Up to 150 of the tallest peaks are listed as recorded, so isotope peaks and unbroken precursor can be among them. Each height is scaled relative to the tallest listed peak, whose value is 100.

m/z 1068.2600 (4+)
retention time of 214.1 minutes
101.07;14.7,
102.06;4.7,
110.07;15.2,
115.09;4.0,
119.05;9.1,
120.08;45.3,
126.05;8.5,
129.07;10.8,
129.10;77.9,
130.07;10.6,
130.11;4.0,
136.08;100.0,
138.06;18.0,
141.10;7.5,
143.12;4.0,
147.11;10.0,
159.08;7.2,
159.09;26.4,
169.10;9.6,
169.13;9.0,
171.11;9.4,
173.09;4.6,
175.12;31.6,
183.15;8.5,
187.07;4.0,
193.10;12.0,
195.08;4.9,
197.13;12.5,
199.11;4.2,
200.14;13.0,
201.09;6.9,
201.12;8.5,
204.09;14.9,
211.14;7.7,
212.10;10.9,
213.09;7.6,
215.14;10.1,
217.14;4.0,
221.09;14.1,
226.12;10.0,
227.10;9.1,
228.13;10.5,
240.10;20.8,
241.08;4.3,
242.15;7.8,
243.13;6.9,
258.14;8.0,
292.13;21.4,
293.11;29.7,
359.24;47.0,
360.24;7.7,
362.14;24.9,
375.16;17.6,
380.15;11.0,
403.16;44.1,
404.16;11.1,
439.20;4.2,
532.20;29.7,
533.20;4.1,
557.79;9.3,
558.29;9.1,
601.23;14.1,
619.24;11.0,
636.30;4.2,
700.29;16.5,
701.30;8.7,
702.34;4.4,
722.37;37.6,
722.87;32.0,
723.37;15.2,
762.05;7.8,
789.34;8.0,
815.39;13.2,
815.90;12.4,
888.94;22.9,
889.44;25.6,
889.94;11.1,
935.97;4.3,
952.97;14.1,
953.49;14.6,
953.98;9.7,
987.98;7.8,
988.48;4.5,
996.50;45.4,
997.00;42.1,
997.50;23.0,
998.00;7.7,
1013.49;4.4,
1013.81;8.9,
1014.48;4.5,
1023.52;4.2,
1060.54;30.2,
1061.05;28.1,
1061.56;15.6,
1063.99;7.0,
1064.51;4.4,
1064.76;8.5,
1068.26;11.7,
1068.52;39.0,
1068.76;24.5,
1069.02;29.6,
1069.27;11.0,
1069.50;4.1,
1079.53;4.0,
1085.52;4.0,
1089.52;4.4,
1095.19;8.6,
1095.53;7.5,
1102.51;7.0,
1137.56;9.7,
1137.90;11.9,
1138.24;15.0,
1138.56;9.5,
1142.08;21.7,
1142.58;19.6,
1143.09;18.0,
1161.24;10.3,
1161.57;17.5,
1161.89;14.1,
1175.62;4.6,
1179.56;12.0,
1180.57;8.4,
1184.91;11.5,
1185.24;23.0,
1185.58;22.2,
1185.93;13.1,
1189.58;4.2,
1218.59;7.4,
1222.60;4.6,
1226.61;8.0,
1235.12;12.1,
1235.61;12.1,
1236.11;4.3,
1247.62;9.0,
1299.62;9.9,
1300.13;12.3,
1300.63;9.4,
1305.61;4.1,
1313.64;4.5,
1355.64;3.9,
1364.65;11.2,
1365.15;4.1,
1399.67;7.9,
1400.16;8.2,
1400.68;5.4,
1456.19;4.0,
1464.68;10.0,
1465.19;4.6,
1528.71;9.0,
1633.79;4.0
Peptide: (pyro)-QQYESVAAKNLQEAEEWYKSKFADLSEAANRNNDALR
P(correct): 90%
Molecular formula: C185H281N53O64
Taxon: Homo sapiens
Precursor neutral mass: 4269.011 Da
Order not shown by the fragments: Q1-Q2, K9-N10, L11-E13, A14-E15, A23-D24, L25-E27, A28-R31, N32-D34, A35-L36
Peak labels:
Imm-Q	101.07
Imm-E	102.06
Imm-F	120.08
Imm-Y	136.08
internal-VA-CO	143.12
internal-AD-CO	159.08
Imm-W	159.09
internal-VA	171.11
internal-EA-CO	173.09
y1	175.12
internal-AD	187.07
internal-AK	200.14
internal-EA	201.09
internal-LS	201.12
a2	212.10
internal-NL	228.13
b2	240.10
internal-LQ	242.15
internal-SVA	258.14
internal-QY	292.13
internal-YE	293.11
y3	359.24
y3 iso1	360.24
internal-YES-H2O	362.14
a3	375.16
internal-YES	380.15
b3	403.16
b3 iso1	404.16
b4	532.20
b4 iso1	533.20
y10^2+	557.79
y10^2+ iso1	558.29
b5-H2O	601.23
b5	619.24
b6-H2O	700.29
y6	702.34
y13^2+	722.37
y13^2+ iso1	722.87
y13^2+ iso2	723.37
b7	789.34
y15^2+	815.39
y15^2+ iso1	815.90
y16^2+	888.94
y16^2+ iso1	889.44
y16^2+ iso2	889.94
y17^2+	952.97
y18-NH3^2+	987.98
y18-NH3^2+ iso1	988.48
y18^2+	996.50
y18^2+ iso1	997.00
y18^2+ iso2	997.50
y18^2+ iso3	998.00
y19^2+	1060.54
y19^2+ iso1	1061.05
y19^2+ iso2	1061.56
precursor-NH3^4+	1063.99
precursor^4+	1068.26
precursor^4+ iso1	1068.52
precursor^4+ iso2	1068.76
precursor^4+ iso3	1069.02
b10	1102.51
y29^3+	1137.56
y29^3+ iso1	1137.90
y29^3+ iso2	1138.24
y20^2+	1142.08
y20^2+ iso1	1142.58
y20^2+ iso2	1143.09
y30^3+	1161.24
y30^3+ iso1	1161.57
y31^3+	1184.91
y31^3+ iso1	1185.24
y31^3+ iso2	1185.58
y31^3+ iso3	1185.93
y21^2+	1235.12
y21^2+ iso1	1235.61
y21^2+ iso2	1236.11
b21^2+	1247.62
y22^2+	1299.62
y22^2+ iso1	1300.13
y22^2+ iso2	1300.63
y12-NH3	1313.64
y23-NH3^2+	1355.64
y24^2+	1399.67
y24^2+ iso1	1400.16

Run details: Sample origin: Homo sapiens. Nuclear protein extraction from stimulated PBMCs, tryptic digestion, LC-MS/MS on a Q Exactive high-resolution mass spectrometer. Sample details: material: peripheral blood mononuclear cells; treatment: inflammatory stimulation; extract: nuclear proteins; method: Q Exactive LC-MS/MS. Proteins were digested with trypsin. Precursor fragmentation: HCD.